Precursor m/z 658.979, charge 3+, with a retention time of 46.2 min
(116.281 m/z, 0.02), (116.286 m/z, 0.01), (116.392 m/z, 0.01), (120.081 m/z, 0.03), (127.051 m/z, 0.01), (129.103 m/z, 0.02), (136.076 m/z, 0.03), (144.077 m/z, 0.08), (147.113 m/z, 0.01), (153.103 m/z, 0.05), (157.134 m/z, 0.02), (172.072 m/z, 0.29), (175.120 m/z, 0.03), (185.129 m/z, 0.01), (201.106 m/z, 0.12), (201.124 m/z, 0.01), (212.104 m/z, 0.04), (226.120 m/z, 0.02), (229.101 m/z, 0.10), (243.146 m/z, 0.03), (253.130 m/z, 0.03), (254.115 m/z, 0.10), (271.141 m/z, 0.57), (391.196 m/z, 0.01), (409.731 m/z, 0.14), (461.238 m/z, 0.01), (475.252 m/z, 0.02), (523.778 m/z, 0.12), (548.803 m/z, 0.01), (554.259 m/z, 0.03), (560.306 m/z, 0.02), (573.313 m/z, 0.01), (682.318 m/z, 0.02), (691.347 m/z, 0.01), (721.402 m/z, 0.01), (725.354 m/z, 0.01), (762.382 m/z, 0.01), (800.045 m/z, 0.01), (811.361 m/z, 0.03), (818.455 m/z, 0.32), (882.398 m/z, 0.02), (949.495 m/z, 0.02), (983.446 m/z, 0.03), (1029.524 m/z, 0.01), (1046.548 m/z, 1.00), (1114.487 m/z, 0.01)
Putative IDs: {"LAQQGYSIMTAEQYTDR": "90%"}
Chemical formula: C84H131N23O30S
Matched intensity: 7%
Bonds covered: 9 of 16
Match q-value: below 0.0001
Observed mass: 1973.915 Da
Order taken from the database: L1-A2, Q3-I8, T15-D16
Explained peaks: 983.446 = y8, 136.076 = imm. Y, 811.361 = y6, 175.120 = y1, 554.259 = y4, 882.398 = y7, 682.318 = y5, 157.134 = a2, 1114.487 = y9, 391.196 = y3, 185.129 = b2

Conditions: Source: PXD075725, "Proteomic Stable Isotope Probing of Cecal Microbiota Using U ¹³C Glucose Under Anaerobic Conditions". Proteomic stable isotope probing was used to identify active members of mouse cecal microbiota that assimilate carbon from glucose. Cecal microbiota were incubated anaerobically in deoxygenated M9 medium with 100% U-13C glucose, and proteins were analysed by metaproteomics to measure 13C incorporation. Recorded for this sample: organism: mouse cecal microbiota; treatment: 100% U-13C glucose labelling; medium: deoxygenated M9 medium with 0.3 g/L sodium thioglycolate; setting: anaerobic incubation. Proteolytic enzyme: trypsin. Fragmentation was carried out by HCD, with Orbitrap Fusion Lumos as the instrument.